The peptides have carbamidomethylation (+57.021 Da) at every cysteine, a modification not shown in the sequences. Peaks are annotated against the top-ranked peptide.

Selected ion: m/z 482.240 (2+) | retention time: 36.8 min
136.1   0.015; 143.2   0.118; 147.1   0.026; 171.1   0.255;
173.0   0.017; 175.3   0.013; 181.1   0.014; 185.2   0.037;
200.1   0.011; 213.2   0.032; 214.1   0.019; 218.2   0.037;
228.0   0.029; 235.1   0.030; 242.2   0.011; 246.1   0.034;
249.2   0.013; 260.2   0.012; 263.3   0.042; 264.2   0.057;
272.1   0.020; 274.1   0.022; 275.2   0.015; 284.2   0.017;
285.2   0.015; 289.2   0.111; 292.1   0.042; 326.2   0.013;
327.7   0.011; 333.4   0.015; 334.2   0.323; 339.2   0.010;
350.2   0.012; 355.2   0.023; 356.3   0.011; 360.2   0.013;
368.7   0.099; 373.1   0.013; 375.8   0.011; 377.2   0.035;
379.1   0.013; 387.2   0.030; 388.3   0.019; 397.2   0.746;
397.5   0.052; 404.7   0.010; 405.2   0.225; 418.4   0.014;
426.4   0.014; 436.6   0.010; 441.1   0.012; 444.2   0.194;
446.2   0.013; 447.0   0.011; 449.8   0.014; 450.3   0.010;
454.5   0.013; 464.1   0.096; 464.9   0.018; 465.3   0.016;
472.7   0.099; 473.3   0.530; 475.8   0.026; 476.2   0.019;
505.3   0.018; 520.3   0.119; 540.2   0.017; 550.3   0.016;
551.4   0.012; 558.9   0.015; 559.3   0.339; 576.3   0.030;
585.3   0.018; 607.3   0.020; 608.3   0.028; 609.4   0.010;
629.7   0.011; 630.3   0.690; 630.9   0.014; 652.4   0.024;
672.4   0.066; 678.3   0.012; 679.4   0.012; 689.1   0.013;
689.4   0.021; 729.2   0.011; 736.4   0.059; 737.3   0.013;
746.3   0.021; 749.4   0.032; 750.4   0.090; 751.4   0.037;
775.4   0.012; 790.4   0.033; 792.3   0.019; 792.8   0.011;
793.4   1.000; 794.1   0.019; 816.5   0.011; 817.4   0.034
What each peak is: y1 +K = 147.1 | y2 +A = 218.2 | y4 +PE = 444.2 | y5 +D = 559.3 | y6 +A = 630.3 | y7 +Y = 793.4 | y7^2 = 397.2 | b2 +GL = 171.1 | b3 +Y = 334.2 | b4 +A = 405.2 | b5 +D = 520.3 | b7 +PE = 746.3 | b8 +A = 817.4 | b4-H2O = 387.2 | a2 = 143.2 | a4 = 377.2 | p-H2O^2 = 473.3
Shortlist:
- GLYADPEAK [0.99]
Mods: none
Bonds covered: 6 of 8
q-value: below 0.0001
Order not shown by the fragments: G1-L2, P6-E7

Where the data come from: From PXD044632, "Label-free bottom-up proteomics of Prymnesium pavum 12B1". Sample origin: Prymnesium parvum. Experimental condition: strain: 12B1; material: lyophilized cell pellet; extract: tryptic peptides (urea/SDS lysate). The peptides come from proteins digested with trypsin. Note that the data were acquired on Orbitrap Fusion with CID fragmentation. Fragment masses are of low resolution, good to about 0.5 m/z.